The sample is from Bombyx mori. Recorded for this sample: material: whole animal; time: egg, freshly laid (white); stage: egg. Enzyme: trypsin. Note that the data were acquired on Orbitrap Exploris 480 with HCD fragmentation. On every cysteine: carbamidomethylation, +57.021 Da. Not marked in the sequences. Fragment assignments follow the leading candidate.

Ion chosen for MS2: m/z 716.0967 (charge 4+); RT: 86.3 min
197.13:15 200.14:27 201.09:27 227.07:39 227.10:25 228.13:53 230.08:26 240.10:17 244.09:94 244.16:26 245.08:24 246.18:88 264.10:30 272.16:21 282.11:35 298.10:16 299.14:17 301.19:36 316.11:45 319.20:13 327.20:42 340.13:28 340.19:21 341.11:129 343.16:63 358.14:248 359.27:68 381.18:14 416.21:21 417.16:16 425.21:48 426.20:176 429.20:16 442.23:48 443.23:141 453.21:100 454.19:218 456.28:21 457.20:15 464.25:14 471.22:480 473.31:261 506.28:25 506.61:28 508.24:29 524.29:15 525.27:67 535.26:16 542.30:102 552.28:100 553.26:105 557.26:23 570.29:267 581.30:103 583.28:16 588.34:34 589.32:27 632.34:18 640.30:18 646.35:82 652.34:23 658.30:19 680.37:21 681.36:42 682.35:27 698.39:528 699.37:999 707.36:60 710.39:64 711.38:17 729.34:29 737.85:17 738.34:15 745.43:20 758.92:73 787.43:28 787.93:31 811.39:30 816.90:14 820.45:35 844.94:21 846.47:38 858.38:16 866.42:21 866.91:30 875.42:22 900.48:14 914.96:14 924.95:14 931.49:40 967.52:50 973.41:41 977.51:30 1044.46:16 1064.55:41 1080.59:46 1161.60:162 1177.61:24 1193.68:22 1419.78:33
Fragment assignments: 319.20 is y3 +TAK, 570.29 is y6 +GGH, 707.36 is y7 +H, 820.45 is y8 +I, 967.52 is y9 +F, 1080.59 is y10 +L, 1193.68 is y11 +L, 1419.78 is y13 +PE, 710.39 is y13²⁺, 758.92 is y14²⁺ +P, 506.28 is y14³⁺, 787.43 is y15²⁺ +G, 844.94 is y16²⁺ +D, 429.20 is b4, 557.26 is b5 +Q, 658.30 is b6 +T, 729.34 is b7 +A, 858.38 is b8 +E, 973.41 is b9 +D, 1044.46 is b10 +A, 200.14 is y2-H2O, 301.19 is y3-H2O, 553.26 is y6-NH3, 588.34 is y11-H2O²⁺, 640.30 is b6-H2O, 272.16 is a3, 506.61 is y14³⁺ isotope, 787.93 is y15²⁺ isotope
Likeliest peptide: IGEEQTAEDAEDGPPELLFIHGGHTAK (99%)
PTMs: none
Share of listed intensity explained: 18%
Cleavages seen: 18 of 26
Protein match: Histone-binding protein RBBP4-like N-terminal domain-containing protein (A0A8R2M7K3)
Location: 352-378
Taxon: Bombyx mori
Measured neutral mass: 2860.358 Da